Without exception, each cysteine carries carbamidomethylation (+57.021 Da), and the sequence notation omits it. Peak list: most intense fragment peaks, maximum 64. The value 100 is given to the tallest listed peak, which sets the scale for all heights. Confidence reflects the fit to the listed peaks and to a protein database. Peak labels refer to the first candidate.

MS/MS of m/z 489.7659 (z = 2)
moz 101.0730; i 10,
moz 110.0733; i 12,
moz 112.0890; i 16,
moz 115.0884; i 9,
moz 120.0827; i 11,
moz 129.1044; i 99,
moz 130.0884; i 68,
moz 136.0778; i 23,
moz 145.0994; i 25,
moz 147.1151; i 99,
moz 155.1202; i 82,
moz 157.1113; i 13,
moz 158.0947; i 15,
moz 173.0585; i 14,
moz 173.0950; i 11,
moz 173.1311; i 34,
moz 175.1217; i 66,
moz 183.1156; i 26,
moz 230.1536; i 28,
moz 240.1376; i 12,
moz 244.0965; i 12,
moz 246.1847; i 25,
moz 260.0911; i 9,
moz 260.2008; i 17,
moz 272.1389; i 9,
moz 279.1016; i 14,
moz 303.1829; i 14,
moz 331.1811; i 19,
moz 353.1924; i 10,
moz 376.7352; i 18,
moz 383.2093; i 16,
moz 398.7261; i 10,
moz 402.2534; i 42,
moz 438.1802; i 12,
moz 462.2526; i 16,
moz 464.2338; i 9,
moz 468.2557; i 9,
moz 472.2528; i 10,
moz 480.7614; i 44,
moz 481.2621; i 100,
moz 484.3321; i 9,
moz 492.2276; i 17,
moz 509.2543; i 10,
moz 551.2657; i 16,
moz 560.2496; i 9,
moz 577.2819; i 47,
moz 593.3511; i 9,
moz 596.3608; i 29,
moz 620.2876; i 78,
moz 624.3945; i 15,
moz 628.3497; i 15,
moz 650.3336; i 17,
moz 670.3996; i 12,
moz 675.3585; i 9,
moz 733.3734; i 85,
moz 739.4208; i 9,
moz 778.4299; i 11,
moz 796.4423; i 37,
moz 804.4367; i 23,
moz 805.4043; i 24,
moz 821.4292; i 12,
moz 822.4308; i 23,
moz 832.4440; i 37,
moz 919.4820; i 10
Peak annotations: y1 +R = 175.1217; y3 +IN = 402.2534; b4 = 462.2526; b5 +N(+0.98) = 577.2819; y1-NH3 = 158.0947; y2-NH3 = 272.1389; b5-NH3 = 560.2496; precursor-H2O++ = 480.7614; immonium F = 120.0827
Plausible peptides:
1) RGFTN(+0.98)INR (long shot)

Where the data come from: Recorded for this sample: material: bacterial cells; medium: meat simulation medium; time: exponential growth phase. Protein digestion was performed with trypsin. Precursors were fragmented using HCD; instrument: Q Exactive HF-X.